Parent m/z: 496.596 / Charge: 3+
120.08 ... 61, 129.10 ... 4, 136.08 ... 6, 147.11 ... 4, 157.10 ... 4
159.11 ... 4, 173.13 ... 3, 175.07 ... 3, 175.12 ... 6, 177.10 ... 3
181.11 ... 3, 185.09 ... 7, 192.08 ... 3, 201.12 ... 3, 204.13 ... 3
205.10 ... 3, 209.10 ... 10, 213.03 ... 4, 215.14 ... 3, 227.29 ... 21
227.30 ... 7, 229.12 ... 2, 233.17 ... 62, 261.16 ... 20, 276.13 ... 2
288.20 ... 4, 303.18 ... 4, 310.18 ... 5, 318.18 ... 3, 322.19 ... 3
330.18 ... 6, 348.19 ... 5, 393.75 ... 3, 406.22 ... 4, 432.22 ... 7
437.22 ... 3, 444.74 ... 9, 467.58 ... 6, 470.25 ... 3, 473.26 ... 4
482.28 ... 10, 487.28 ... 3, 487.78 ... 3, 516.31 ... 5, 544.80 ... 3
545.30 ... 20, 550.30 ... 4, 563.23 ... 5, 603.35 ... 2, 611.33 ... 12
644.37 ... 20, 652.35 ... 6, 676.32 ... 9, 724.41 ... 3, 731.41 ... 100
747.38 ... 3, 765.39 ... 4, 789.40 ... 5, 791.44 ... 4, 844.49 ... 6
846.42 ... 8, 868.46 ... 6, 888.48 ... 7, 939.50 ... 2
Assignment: SPSQSLPASHAHLR, 65%
Observed mass: 1486.766 Da
Assignments:
175.12  y1
288.20  y2
888.48  y8
444.74  y8^2+
544.80  y10^2+
406.22  y11^3+
652.35  y12^2+
467.58  y13^3+
185.09  b2
157.10  a2

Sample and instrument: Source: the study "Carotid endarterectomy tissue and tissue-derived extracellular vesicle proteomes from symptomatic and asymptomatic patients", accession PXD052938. The sample comes from Homo sapiens. The proteins underwent trypsin digestion. Acquired on Orbitrap Exploris 480 with HCD.